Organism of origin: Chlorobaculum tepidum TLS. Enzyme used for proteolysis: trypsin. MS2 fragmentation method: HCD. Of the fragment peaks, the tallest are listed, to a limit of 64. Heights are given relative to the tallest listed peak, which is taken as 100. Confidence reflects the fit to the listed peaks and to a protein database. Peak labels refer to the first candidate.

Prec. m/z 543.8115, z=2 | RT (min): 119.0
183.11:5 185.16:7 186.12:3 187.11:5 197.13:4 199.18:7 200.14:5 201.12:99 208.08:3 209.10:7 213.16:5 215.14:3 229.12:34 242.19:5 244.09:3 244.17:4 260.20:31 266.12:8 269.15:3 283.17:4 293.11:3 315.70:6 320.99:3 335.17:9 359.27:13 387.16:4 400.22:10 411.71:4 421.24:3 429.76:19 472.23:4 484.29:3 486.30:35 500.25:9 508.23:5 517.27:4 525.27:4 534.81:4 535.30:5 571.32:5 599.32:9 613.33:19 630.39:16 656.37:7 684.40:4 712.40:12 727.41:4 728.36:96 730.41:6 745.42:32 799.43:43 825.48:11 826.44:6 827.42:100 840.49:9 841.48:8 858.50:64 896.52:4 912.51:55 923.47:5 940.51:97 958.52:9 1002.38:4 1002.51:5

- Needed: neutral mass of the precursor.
  1085.608 Da [(m/z − 1.00728) × 2].

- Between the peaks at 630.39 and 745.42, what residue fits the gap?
  The gap amounts to 115.03; the matching residue is aspartate (D) at residue mass 115.03.

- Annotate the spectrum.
  260.20 -> y2 +LK, 359.27 -> y3 +V, 630.39 -> y5 +RD, 315.70 -> y5++, 745.42 -> y6 +D, 858.50 -> y7 +L, 429.76 -> y7++, 486.30 -> y8++ +L, 229.12 -> b2 +DL, 613.33 -> b5 +LDR, 728.36 -> b6 +D, 827.42 -> b7 +V, 940.51 -> b8 +L, 242.19 -> y2-H2O, 727.41 -> y6-H2O, 840.49 -> y7-H2O, 841.48 -> y7-NH3, 421.24 -> y7-NH3++, 923.47 -> b8-NH3, 201.12 -> a2, 799.43 -> a7, 912.51 -> a8, 534.81 -> precursor-H2O++, 535.30 -> precursor-NH3++, 185.16 -> int VL-CO, 213.16 -> int VL, 387.16 -> int DRD, 484.29 -> int RDVL, 500.25 -> int LDRD

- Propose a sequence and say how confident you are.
  #1 DLLDRDVLK, very strong, 99%

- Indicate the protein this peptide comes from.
  Adenylosuccinate synthetase (purA, Q8KAK6), residues 161 to 169.

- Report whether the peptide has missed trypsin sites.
  1: after R5.

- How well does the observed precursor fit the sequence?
  The theoretical value, m/z 543.8113, yields a relative error of +0.3 ppm.